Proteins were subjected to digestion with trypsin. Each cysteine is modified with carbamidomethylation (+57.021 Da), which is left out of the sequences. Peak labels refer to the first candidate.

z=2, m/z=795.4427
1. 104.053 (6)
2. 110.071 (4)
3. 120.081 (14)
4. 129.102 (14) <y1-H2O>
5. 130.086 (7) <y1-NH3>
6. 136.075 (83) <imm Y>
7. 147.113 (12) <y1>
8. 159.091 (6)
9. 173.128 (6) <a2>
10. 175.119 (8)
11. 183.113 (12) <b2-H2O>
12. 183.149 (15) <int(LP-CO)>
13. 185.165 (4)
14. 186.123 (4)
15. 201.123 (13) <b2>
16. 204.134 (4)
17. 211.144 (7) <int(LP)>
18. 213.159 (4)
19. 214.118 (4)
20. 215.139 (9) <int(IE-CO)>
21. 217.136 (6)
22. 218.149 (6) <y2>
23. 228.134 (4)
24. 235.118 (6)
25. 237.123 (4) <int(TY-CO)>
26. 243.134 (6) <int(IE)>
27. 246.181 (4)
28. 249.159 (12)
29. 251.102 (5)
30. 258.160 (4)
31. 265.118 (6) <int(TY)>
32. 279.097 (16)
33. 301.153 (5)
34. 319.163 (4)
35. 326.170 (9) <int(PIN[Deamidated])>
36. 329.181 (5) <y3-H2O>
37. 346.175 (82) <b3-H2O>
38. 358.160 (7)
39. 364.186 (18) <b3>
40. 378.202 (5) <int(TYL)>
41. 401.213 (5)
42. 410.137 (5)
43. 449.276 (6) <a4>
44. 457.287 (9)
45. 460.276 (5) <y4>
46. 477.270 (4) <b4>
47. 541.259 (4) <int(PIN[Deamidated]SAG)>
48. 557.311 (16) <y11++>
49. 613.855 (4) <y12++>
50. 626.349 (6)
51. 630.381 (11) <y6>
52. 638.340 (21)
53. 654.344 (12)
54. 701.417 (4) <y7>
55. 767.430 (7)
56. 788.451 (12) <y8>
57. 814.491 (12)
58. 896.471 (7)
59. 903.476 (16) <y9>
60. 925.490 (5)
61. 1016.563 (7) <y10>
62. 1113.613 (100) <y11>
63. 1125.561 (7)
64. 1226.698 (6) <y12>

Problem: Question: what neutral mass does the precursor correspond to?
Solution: Computed: 1588.871 Da. Method: (m/z − 1.00728) × 2.

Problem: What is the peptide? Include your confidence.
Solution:
1. VTYLPIN[Deamidated]SAGLIEAK 0.99